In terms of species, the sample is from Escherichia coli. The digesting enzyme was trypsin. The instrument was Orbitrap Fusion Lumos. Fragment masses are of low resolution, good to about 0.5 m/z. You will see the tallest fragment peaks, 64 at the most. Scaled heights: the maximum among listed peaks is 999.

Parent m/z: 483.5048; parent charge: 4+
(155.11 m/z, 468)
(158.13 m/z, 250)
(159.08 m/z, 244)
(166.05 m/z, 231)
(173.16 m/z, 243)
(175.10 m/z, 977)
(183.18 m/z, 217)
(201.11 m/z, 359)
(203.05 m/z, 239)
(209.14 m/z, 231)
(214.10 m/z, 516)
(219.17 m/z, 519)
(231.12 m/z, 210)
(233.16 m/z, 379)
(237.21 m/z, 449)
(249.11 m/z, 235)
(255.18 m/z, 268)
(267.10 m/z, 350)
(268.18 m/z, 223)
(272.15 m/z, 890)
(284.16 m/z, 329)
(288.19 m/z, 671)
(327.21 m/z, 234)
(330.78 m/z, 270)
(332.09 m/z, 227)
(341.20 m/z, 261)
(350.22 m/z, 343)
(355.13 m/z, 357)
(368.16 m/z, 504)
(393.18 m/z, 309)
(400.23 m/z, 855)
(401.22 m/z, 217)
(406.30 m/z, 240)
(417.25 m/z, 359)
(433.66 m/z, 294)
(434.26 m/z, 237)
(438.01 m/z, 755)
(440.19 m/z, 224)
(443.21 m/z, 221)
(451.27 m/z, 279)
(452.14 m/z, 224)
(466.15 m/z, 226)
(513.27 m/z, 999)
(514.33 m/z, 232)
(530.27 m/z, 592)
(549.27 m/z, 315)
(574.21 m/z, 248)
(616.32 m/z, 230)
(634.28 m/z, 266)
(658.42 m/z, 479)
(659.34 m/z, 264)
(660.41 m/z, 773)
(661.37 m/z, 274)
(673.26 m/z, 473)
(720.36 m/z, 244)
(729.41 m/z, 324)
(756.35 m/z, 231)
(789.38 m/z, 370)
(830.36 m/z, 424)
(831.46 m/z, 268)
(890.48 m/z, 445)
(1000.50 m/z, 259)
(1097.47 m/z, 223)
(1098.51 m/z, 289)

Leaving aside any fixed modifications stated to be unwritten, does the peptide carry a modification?
No modification to report.

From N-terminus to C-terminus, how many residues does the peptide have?
Length: 17 residues.

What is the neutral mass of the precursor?
Evaluating 4 × (m/z − 1.00728) gives 1929.990 Da.

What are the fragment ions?
y1-NH3: 158.13
a2: 173.16
y1: 175.10
b2-H2O: 183.18
b2: 201.11
y3(2+): 209.14
y2: 288.19
b10(3+): 368.16
y11(3+) or y3-NH3: 400.23
y3: 417.25
b8(2+): 466.15
y4: 530.27
y10(2+): 549.27
y5: 658.42
y5 M+1: 659.34
y7: 830.36
y7 M+1: 831.46
y9: 1000.50
y10: 1097.47

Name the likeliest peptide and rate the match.
VTEHHETPGLGDKIELR
Confidence: 99%

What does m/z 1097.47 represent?
m/z 1097.47, ion y10, the last 10 residues (PGLGDKIELR), charge 1+.

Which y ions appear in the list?
y1, y2, y3, y4, y5, y7, y9 and y10.

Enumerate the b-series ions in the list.
b2, b8 and b10.